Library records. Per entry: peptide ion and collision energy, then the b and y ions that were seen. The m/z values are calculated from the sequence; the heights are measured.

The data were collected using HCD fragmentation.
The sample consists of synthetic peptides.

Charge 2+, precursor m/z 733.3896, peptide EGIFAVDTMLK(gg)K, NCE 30
147.113 ... 0.13 [y1]
187.071 ... 0.47 [b2]
300.155 ... 0.50 [b3]
389.251 ... 0.36 [y2]
447.224 ... 0.09 [b4]
474.763 ... 0.04 [y7²⁺]
502.335 ... 0.23 [y3]
510.281 ... 0.03 [y8²⁺]
518.261 ... 0.17 [b5]
583.816 ... 0.15 [y9²⁺]
617.329 ... 0.05 [b6]
633.375 ... 0.15 [y4]
640.358 ... 0.02 [y10²⁺]
732.356 ... 0.03 [b7]
734.423 ... 0.42 [y5]
833.404 ... 0.03 [b8]
849.450 ... 1.00 [y6]
948.518 ... 0.93 [y7]
964.444 ... 0.02 [b9]
1019.555 ... 0.81 [y8]
1166.624 ... 0.59 [y9]

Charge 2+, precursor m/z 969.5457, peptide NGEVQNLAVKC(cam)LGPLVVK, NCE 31
147.113 ... 0.19 [y1]
172.072 ... 0.42 [b2]
246.181 ... 0.50 [y2]
301.114 ... 1.00 [b3]
345.250 ... 0.27 [y3]
400.183 ... 0.46 [b4]
528.241 ... 0.15 [b5]
555.386 ... 0.19 [y5]
612.408 ... 0.50 [y6]
642.284 ... 0.19 [b6]
705.929 ... 0.08 [y13²⁺]
725.492 ... 0.19 [y7]
755.368 ... 0.35 [b7]
769.958 ... 0.27 [y14²⁺]
797.424 ... 0.15 [b15²⁺]
819.492 ... 0.31 [y15²⁺]
826.405 ... 0.27 [b8]
846.959 ... 0.15 [b16²⁺]
884.013 ... 0.08 [y16²⁺]
885.523 ... 0.50 [y8]
912.524 ... 0.12 [y17²⁺]
925.474 ... 0.27 [b9]
1013.618 ... 0.65 [y9]
1112.686 ... 0.42 [y10]
1183.723 ... 0.69 [y11]
1213.599 ... 0.12 [b11]
1296.807 ... 0.23 [y12]
1326.683 ... 0.12 [b12]
1410.850 ... 0.35 [y13]
1538.909 ... 0.12 [y14]

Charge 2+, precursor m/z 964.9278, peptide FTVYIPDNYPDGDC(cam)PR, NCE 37
175.119 ... 0.13 [y1]
249.123 ... 0.27 [b2]
272.172 ... 0.17 [y2]
348.192 ... 0.21 [b3]
432.202 ... 0.70 [y3]
490.201 ... 0.08 [y8²⁺]
511.255 ... 0.06 [b4]
604.251 ... 1.00 [y5]
719.278 ... 0.04 [y6]
816.331 ... 0.33 [y7]
979.394 ... 0.07 [y8]
1093.437 ... 0.36 [y9]
1208.464 ... 0.06 [y10]
1305.516 ... 0.88 [y11]
1418.600 ... 0.03 [y12]
1581.664 ... 0.05 [y13]